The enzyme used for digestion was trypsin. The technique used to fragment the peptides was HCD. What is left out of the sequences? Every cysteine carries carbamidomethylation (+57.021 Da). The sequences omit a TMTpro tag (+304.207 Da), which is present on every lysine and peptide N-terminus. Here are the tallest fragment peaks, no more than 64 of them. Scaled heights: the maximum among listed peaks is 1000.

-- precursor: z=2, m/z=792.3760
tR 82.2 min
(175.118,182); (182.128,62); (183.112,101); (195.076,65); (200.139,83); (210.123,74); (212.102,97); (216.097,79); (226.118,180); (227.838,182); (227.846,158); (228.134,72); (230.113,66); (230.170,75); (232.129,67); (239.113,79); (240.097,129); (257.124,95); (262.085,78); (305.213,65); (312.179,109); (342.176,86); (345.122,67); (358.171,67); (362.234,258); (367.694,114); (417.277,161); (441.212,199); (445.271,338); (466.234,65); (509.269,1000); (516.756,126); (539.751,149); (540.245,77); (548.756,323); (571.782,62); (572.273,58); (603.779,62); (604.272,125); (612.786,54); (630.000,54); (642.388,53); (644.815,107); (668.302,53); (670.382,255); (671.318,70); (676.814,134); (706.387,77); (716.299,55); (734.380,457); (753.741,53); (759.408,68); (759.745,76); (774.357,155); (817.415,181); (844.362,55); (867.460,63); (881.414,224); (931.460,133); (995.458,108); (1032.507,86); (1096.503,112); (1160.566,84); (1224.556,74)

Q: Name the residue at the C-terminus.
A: Residue: asparagine (N).

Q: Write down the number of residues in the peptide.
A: 11 residues in total.

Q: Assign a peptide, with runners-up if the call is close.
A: GM[Oxidation]PQM[Oxidation]NTQQVN (prob. 99%)

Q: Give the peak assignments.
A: y2 232.129, cleaved tag 305.213, y3-H2O 342.176, internal-TQQ 358.171, b1 362.234, b2-CH4SO 445.271, b2 509.269, b4-CH4SO 670.382, a4 706.387, internal-PQM[Oxidation]NTQ 716.299, b4 734.380, b5-CH4SO 817.415, b5 881.414, b6-CH4SO 931.460, b6 995.458, b7-CH4SO 1032.507, b7 1096.503, b8-CH4SO 1160.566, b8 1224.556

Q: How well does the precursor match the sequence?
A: With a calculated m/z of 792.3775, the error comes to -1.9 ppm.